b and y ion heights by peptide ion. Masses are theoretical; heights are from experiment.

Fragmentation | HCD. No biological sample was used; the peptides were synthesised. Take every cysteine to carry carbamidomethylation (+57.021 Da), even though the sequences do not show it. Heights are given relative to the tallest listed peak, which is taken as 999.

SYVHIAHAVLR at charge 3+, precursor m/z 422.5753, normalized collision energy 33
• 175.119|423 = y1
• 229.658|16 = y4²⁺
• 251.103|391 = b2
• 288.203|155 = y2
• 298.187|311 = y5²⁺
• 333.706|108 = y6²⁺
• 387.271|259 = y3
• 390.248|179 = y7²⁺
• 404.709|103 = b7²⁺
• 440.227|44 = b8²⁺
• 458.309|624 = y4
• 458.777|999 = y8²⁺
• 487.230|114 = b4
• 508.312|347 = y9²⁺
• 589.843|29 = y10²⁺
• 595.367|280 = y5
• 600.314|53 = b5
• 666.405|809 = y6
• 671.351|77 = b6
• 779.489|556 = y7
• 916.548|24 = y8

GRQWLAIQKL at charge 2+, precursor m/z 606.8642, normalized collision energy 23
• 132.102|19 = y1
• 214.130|21 = b2
• 260.197|323 = y2
• 342.188|16 = b3
• 356.698|47 = b6²⁺
• 388.255|143 = y3
• 413.240|53 = b7²⁺
• 477.269|71 = b8²⁺
• 501.340|66 = y4
• 528.268|48 = b4
• 541.317|102 = b9²⁺
• 572.377|84 = y5
• 641.352|161 = b5
• 685.461|28 = y6
• 712.389|300 = b6
• 825.473|642 = b7
• 953.532|999 = b8
• 999.599|23 = y8

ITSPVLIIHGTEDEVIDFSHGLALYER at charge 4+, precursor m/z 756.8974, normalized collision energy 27
• 175.119|42 = y1
• 215.139|334 = b2
• 326.177|20 = y5²⁺
• 479.759|48 = y8²⁺
• 596.809|63 = y10²⁺
• 611.376|130 = b6
• 651.346|37 = y5
• 654.323|25 = y11²⁺
• 665.322|23 = y17³⁺
• 710.865|62 = y12²⁺
• 730.015|41 = y19³⁺
• 753.396|92 = b14²⁺
• 767.710|33 = y20³⁺
• 805.404|70 = y21³⁺
• 821.452|98 = y7
• 824.920|28 = y14²⁺
• 843.099|167 = y22³⁺
• 853.455|47 = b24³⁺
• 876.122|80 = y23³⁺
• 908.473|642 = y24³⁺
• 937.484|999 = y25³⁺
• 946.955|37 = y16²⁺
• 958.510|36 = y8
• 971.166|352 = y26³⁺
• 997.479|27 = y17²⁺
• 1025.990|195 = y18²⁺
• 1045.542|34 = y9
• 1094.519|183 = y19²⁺
• 1151.061|103 = y20²⁺
• 1207.603|39 = y21²⁺
• 1264.145|32 = y22²⁺

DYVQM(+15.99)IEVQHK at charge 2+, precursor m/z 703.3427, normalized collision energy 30
• 147.113|370 = y1
• 279.098|999 = b2
• 284.172|380 = y2
• 378.166|257 = b3
• 412.230|210 = y3
• 511.299|229 = y4
• 514.763|370 = y8²⁺
• 564.298|243 = y9²⁺
• 640.341|419 = y5
• 753.425|311 = y6
• 900.461|343 = y7
• 1028.519|329 = y8

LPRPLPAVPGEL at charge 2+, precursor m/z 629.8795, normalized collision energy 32
• 132.102|15 = y1
• 261.145|30 = y2
• 318.166|38 = y3
• 337.721|7 = b6²⁺
• 367.245|22 = b3
• 373.240|12 = b7²⁺
• 415.219|689 = y4
• 422.774|11 = b8²⁺
• 471.300|4 = b9²⁺
• 514.287|13 = y5
• 564.332|4 = b11²⁺
• 577.382|35 = b5
• 674.435|3 = b6
• 682.377|8 = y7
• 745.472|143 = b7
• 844.540|999 = b8
• 998.615|32 = b10
• 1127.657|25 = b11
• 1145.668|3 = y11

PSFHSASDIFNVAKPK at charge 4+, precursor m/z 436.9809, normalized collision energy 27
• 147.113|87 = y1
• 185.092|21 = b2
• 222.152|23 = y4²⁺
• 235.113|82 = b4²⁺
• 244.166|492 = y2
• 271.687|51 = y5²⁺
• 278.629|62 = b5²⁺
• 314.148|33 = b6²⁺
• 328.708|33 = y6²⁺
• 357.664|20 = b7²⁺
• 372.261|124 = y3
• 402.242|65 = y7²⁺
• 415.177|999 = b8²⁺
• 443.298|604 = y4
• 469.219|42 = b4
• 471.719|364 = b9²⁺
• 542.366|240 = y5
• 545.254|78 = b10²⁺
• 549.954|71 = y15³⁺
• 559.814|84 = y10²⁺
• 595.332|26 = y11²⁺
• 602.275|125 = b11²⁺
• 656.409|260 = y6
• 803.477|68 = y7
• 829.348|462 = b8
• 942.432|238 = b9
• 1089.500|51 = b10

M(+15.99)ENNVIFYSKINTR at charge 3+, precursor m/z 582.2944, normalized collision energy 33
• 175.119|153 = y1
• 276.167|64 = y2
• 277.085|173 = b2
• 316.198|118 = y5²⁺
• 359.714|229 = y6²⁺
• 390.210|316 = y3
• 391.128|66 = b3
• 441.246|553 = y7²⁺
• 503.294|702 = y4
• 505.171|145 = b4
• 514.780|982 = y8²⁺
• 571.322|715 = y9²⁺
• 604.240|312 = b5
• 620.856|181 = y10²⁺
• 631.389|351 = y5
• 677.878|248 = y11²⁺
• 717.324|95 = b6
• 718.421|999 = y6
• 734.899|345 = y12²⁺
• 799.420|144 = y13²⁺
• 881.484|744 = y7
• 1028.552|866 = y8
• 1141.636|362 = y9
• 1240.705|40 = y10
• 1354.748|17 = y11

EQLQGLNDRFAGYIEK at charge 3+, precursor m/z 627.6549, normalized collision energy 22
• 147.113|5 = y1
• 258.108|110 = b2
• 371.193|22 = b3
• 389.239|6 = y3
• 492.269|17 = y8²⁺
• 499.251|4 = b4
• 549.783|39 = y9²⁺
• 556.273|4 = b5
• 606.804|218 = y10²⁺
• 609.324|26 = y5
• 663.346|92 = y11²⁺
• 680.361|21 = y6
• 691.857|999 = y12²⁺
• 755.886|480 = y13²⁺
• 812.428|426 = y14²⁺
• 827.430|7 = y7

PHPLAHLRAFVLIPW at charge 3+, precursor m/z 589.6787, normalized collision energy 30
• 205.097|143 = y1
• 235.119|424 = b2
• 302.150|999 = y2
• 332.172|3 = b3
• 415.234|9 = y3
• 445.256|16 = b4
• 461.772|5 = b8²⁺
• 497.291|6 = b9²⁺
• 516.293|13 = b5
• 557.842|5 = y9²⁺
• 570.825|60 = b10²⁺
• 620.359|197 = b11²⁺
• 653.352|14 = b6
• 676.901|383 = b12²⁺
• 733.443|121 = b13²⁺
• 766.436|22 = b7
• 1239.711|6 = b11
• 1352.795|25 = b12

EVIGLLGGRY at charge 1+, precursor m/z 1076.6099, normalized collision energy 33
• 182.081|25 = y1
• 229.118|314 = b2
• 338.182|105 = y2
• 342.202|182 = b3
• 395.204|102 = y3
• 399.224|999 = b4
• 452.225|214 = y4
• 512.308|886 = b5
• 565.309|160 = y5
• 625.392|247 = b6
• 678.393|118 = y6
• 682.413|58 = b7
• 735.415|218 = y7
• 739.435|59 = b8
• 848.499|111 = y8
• 895.536|862 = b9
• 947.567|817 = y9

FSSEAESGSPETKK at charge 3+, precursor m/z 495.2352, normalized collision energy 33
• 147.113|129 = y1
• 235.108|329 = b2
• 275.208|126 = y2
• 301.679|433 = y5²⁺
• 322.140|9 = b3
• 345.195|85 = y6²⁺
• 373.706|23 = y7²⁺
• 376.255|287 = y3
• 417.222|187 = y8²⁺
• 451.182|48 = b4
• 481.743|72 = y9²⁺
• 505.298|116 = y4
• 517.262|323 = y10²⁺
• 522.219|71 = b5
• 581.783|155 = y11²⁺
• 602.351|999 = y5
• 625.299|530 = y12²⁺
• 668.815|588 = y13²⁺
• 689.383|217 = y6
• 746.404|512 = y7
• 795.316|18 = b8
• 833.436|937 = y8
• 962.479|381 = y9
• 1033.516|371 = y10
• 1162.559|34 = y11

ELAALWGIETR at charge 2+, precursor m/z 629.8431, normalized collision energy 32
• 175.119|58 = y1
• 243.134|249 = b2
• 276.167|196 = y2
• 314.171|225 = b3
• 381.201|24 = y6²⁺
• 385.208|182 = b4
• 405.209|95 = y3
• 437.743|14 = y7²⁺
• 498.292|34 = b5
• 518.293|63 = y4
• 575.315|772 = y5
• 684.372|13 = b6
• 741.393|12 = b7
• 761.394|999 = y6
• 874.478|474 = y7
• 1016.552|350 = y9
• 1129.636|5 = y10